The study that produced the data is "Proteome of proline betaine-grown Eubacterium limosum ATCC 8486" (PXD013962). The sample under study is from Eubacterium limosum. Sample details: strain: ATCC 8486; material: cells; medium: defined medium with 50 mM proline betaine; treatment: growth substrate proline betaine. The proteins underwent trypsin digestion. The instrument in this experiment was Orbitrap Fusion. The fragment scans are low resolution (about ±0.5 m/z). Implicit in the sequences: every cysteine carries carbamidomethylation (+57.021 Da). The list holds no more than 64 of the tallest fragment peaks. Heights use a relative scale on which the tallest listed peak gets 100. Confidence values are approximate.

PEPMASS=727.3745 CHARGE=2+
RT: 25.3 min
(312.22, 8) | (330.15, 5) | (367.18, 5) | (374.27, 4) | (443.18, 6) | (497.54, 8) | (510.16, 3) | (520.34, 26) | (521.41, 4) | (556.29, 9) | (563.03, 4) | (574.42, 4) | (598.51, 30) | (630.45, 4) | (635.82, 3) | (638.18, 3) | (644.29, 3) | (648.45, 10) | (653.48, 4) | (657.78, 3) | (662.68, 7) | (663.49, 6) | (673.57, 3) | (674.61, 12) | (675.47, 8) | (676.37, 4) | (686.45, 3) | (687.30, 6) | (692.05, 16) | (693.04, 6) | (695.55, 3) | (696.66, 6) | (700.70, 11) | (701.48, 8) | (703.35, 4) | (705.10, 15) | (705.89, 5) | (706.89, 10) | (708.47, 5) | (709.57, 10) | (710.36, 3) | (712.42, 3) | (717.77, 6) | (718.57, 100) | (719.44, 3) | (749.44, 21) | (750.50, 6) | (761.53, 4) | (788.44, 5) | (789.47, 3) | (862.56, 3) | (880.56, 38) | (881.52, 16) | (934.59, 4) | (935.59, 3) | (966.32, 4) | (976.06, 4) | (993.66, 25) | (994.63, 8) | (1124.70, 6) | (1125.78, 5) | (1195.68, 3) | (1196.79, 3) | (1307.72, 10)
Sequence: EEAMLMTKPYLK
Assignment confidence: firm
Runners-up: none in contention
PTMs: none; Molecular formula: C65H108N14O19S2; Calculated mass: 1452.7357 Da; Precursor mass error: -0.8 ppm; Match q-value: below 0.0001; Residues the ladder does not order: P9-L11
Fragment assignments: {"718.57": "prec-H2O++", "880.56": "y7", "598.51": "y10++", "520.34": "y4", "993.66": "y8", "749.44": "y6", "881.52": "y7 isotope", "1307.72": "b11", "648.45": "y5", "556.29": "b5-H2O", "312.22": "b3-H2O", "994.63": "y8 isotope", "1124.70": "y9", "443.18": "b4-H2O", "687.30": "b6-H2O", "750.50": "y6 isotope", "788.44": "b7-H2O", "1125.78": "y9 isotope", "330.15": "b3", "574.42": "b5", "934.59": "b8", "630.45": "y5-H2O", "521.41": "y4 isotope", "1195.68": "y10", "862.56": "y7-H2O", "789.47": "b7-H2O isotope", "1196.79": "y10 isotope"}